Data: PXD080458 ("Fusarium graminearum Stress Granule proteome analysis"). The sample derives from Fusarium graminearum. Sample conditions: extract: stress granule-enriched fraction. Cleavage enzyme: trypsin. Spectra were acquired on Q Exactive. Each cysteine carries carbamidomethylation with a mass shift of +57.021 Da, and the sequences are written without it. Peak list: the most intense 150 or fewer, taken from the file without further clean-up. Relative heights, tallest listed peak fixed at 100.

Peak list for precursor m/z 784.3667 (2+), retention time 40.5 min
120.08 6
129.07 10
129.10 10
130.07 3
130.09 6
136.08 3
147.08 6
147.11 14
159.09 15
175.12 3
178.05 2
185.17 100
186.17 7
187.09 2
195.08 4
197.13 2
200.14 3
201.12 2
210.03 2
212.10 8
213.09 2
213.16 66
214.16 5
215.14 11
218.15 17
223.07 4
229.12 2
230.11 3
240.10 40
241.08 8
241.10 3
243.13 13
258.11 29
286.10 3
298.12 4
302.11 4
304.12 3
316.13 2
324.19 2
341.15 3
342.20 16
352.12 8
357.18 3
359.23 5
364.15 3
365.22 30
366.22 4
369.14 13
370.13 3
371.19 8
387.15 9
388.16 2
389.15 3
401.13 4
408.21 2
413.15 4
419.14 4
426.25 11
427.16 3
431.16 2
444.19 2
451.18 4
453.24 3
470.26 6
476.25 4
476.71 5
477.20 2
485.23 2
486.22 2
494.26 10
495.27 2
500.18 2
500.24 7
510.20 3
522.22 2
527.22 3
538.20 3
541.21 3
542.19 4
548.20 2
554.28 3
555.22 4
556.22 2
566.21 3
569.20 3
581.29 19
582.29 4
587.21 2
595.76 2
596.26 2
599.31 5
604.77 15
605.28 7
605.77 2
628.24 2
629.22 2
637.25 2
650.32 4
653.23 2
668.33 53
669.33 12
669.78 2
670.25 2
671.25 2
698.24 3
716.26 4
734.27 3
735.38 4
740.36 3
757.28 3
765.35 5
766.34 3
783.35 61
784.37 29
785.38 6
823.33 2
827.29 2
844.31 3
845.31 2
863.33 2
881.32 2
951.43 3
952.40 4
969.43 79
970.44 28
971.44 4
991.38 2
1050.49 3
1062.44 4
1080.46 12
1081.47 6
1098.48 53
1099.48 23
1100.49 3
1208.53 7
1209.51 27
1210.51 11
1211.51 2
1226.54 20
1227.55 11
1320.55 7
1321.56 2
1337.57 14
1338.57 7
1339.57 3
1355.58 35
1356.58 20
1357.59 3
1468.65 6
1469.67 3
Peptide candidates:
1) VLEQEWDSSEFAK	confident
Modified residues: none
Intensity explained: 78%
Protein: Enolase-phosphatase E1 (FUG_LOCUS477656, A0A4V6YWQ3)
Protein positions: 74-86
Organism: Gibberella zeae
Neutral mass: 1566.719 Da
Residues the ladder does not order: W6-D7
Assigned peaks: imm. F (120.08), y1-H2O (129.10), y1-NH3 (130.09), y1 (147.11), imm. W (159.09), a2 (185.17), a2 M+1 (186.17), y2-H2O (200.14), y2-NH3 (201.12), b2 (213.16), b2 M+1 (214.16), int LE-CO (215.14), y2 (218.15), int EQ-CO (230.11), int EQ-H2O (240.10), int EQ-H2O M+1 (241.10), int LE (243.13), int EQ (258.11), int SSE-H2O (286.10), int EW-H2O (298.12), int WD (302.11), int SSE (304.12), int EW (316.13), b3-H2O (324.19), b3 (342.20), int SEF (364.15), y3 (365.22), y3 M+1 (366.22), int EQE-H2O (369.14), int LEQ (371.19), int EQE (387.15), int EQE M+1 (388.16), int WDS (389.15), int EWD-H2O (413.15), int DSSE (419.14), int EWD (431.16), int QEW (444.19), int SSEF (451.18), b4-NH3 (453.24), b4 (470.26), y4-H2O (476.25), y8-NH3²⁺ (476.71), y8²⁺ (485.23), y4 (494.26), y4 M+1 (495.27), int LEQE (500.24), y5 (581.29), b5 (599.31), y10-H2O²⁺ (604.77), y6-H2O (650.32), y6 (668.33), y6 M+1 (669.33), y11-NH3²⁺ (669.78), y7-H2O (765.35), y7-H2O M+1 (766.34), precursor²⁺ (784.37), y8-H2O (951.43), y8-NH3 (952.40), y8 (969.43), y8 M+1 (970.44), y8 M+2 (971.44), y9-H2O (1080.46), y9-H2O M+1 (1081.47), y9 (1098.48), y9 M+1 (1099.48), y9 M+2 (1100.49), y10-H2O (1208.53), y10-NH3 (1209.51), y10-NH3 M+1 (1210.51), y10-NH3 M+2 (1211.51), y10 (1226.54), y10 M+1 (1227.55), y11-H2O (1337.57), y11-H2O M+1 (1338.57), y11-H2O M+2 (1339.57), y11 (1355.58), y11 M+1 (1356.58), y11 M+2 (1357.59), y12 (1468.65)